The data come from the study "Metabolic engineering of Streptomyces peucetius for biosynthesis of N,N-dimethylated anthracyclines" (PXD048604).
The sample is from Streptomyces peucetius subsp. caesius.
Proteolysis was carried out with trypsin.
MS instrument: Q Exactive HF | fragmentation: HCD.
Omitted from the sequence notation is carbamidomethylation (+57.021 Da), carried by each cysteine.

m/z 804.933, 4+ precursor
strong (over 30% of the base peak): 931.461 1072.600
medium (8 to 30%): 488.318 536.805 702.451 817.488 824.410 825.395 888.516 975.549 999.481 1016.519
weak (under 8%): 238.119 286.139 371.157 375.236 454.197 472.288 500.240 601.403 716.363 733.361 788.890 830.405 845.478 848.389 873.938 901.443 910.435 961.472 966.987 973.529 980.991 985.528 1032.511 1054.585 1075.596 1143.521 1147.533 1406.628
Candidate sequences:
#1 VIKDCVDALDRYQAVDVAIPSADTIIVTR [confident, 99%]
Modified residues: only the fixed ones
Chemical formula: C140H234N38O46S
Monoisotopic mass: 3215.6860 Da
Share of listed intensity explained: 77%
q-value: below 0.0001
Source protein: 2-C-methyl-D-erythritol 4-phosphate cytidylyltransferase (ispD, A0ABY6I547)
Location: 128-156
Taxon: Streptomyces peucetius
Precursor neutral mass: 3215.703 Da
Order not fixed by the main ion series: V1-D7, L9-Q13, V27-R29
Assignments: int VDA at 286.139, int PSAD at 371.157, y3+ at 375.236, y4+ at 488.318, y10++ at 536.805, y5+ at 601.403, y6+ at 702.451, b13++ at 788.890, y7+ at 817.488, b14++ at 824.410, b7+ at 830.405, b15++ at 873.938, y8+ at 888.516, b8+ at 901.443, b16++ at 931.461, y9+ at 975.549, b17++ at 980.991, b18++ at 1016.519, y10-H2O+ at 1054.585, y10+ at 1072.600